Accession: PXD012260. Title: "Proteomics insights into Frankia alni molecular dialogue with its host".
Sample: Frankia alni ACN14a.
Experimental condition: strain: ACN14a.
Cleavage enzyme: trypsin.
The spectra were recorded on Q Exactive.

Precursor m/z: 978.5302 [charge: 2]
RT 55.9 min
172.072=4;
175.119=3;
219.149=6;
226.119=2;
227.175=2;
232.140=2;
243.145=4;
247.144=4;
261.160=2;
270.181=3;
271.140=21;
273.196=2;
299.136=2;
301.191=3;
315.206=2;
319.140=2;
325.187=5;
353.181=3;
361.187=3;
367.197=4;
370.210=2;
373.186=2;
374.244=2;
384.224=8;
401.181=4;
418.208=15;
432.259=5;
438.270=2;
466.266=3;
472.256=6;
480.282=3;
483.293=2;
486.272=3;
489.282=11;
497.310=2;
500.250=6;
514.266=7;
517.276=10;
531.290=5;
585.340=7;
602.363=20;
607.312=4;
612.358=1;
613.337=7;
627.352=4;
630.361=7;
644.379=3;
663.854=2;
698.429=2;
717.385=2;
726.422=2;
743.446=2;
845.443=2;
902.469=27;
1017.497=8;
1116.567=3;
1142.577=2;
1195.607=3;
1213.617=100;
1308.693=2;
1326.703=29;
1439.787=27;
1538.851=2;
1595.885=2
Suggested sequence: FVNGVILPVDGGADAVSLGR 99%
Modified residues: none
Precursor mass error: -0.9 ppm
Explained intensity: 82%
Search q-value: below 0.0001
Protein: Short-chain dehydrogenase, SDR family (FRAAL0322, Q0RTV0)
Residues: 242-261
Taxon: Frankia alni
Observed mass: 1955.046 Da
What each peak is:
175.119: y1 +R
232.140: y2 +G
432.259: y4 +SL
602.363: y6 +AV
717.385: y7 +D
845.443: y9 +GA
902.469: y10 +G
1017.497: y11 +D
1116.567: y12 +V
1213.617: y13 +P
607.312: y13++
1326.703: y14 +L
663.854: y14++
1439.787: y15 +I
1538.851: y16 +V
1595.885: y17 +G
247.144: b2 +FV
361.187: b3 +N
418.208: b4 +G
517.276: b5 +V
630.361: b6 +I
743.446: b7 +L
585.340: y6-NH3
1195.607: y13-H2O
1308.693: y14-H2O
401.181: b4-NH3
500.250: b5-NH3
613.337: b6-NH3
726.422: b7-NH3
219.149: a2
489.282: a5
172.072: internal NG
227.175: internal IL
270.181: internal GVI
271.140: internal VNG
370.210: internal VNGV
384.224: internal NGVI